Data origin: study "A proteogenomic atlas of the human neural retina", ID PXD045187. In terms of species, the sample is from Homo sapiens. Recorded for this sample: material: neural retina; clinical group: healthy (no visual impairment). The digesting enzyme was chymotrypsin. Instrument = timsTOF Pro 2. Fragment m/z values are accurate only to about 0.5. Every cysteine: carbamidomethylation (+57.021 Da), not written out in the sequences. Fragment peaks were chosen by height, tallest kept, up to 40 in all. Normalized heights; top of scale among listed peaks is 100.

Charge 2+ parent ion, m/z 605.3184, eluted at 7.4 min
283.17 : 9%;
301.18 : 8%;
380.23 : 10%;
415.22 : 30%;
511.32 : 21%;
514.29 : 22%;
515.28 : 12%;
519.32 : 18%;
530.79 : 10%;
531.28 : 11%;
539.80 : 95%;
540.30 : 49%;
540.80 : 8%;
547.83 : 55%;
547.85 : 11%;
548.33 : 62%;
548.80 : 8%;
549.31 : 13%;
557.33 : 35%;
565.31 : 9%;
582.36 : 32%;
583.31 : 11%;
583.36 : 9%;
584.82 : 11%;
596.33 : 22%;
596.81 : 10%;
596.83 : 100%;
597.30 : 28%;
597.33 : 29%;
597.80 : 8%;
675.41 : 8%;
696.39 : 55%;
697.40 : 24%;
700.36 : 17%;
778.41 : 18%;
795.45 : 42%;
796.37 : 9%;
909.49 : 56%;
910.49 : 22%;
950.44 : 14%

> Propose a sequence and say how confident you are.
DGKNVNAGGHKL
Confidence: secure

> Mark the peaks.
ion	m/z
y5	511.32
y6	582.36
y7	696.39
y8	795.45
y9	909.49
y10²⁺	519.32
y11²⁺	547.83
b3	301.18
b4	415.22
b5	514.29
b10	950.44
b11²⁺	539.80
y3-NH3	380.23
y6-NH3	565.31
y8-NH3	778.41
b3-H2O	283.17
p-H2O²⁺	596.33
y6 M+1	583.31
y7 M+1	697.40
y9 M+1	910.49

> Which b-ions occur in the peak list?
b3, b4, b5, b10 and b11.